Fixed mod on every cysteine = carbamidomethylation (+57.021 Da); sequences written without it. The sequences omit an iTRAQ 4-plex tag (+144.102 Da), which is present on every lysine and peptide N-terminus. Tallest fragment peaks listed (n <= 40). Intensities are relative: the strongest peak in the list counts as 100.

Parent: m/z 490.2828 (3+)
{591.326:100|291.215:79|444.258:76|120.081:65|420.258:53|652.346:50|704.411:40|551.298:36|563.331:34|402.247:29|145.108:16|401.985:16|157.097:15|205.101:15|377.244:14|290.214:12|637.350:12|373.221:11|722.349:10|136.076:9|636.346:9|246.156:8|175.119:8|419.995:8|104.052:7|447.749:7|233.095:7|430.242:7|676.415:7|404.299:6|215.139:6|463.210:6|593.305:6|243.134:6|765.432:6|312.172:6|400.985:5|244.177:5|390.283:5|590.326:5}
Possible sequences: {"VEAFLITMEK": "almost certain, 99%"}
PTMs: only the fixed ones
Calculated mass: 1467.8251 Da
Backbone bonds with an ion: 9 of 9
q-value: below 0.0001
Protein match: Insulin-degrading enzyme (Ide, Q9JHR7)
Neutral mass: 1467.827 Da
Residues whose order the peaks leave open: none
Matched peaks:
b4+ 591.326
y1+ 291.215
b3+ 444.258
F immonium 120.081
y2+ 420.258
y4+ 652.346
b5+ 704.411
y3+ 551.298
a4+ 563.331
y2-H2O+ 402.247
intact tag 145.108
internal TM-CO 205.101
b2+ 373.221
M immonium 104.052
internal TM 233.095
a5+ 676.415
internal IT 215.139
y5+ 765.432
b1+ 244.177

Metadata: The material is from Mus musculus. Sample conditions: material: sperm; itraq mix: Cmtm4 knockout and wild type. Digestion protease: trypsin. The peptides were measured on Q Exactive.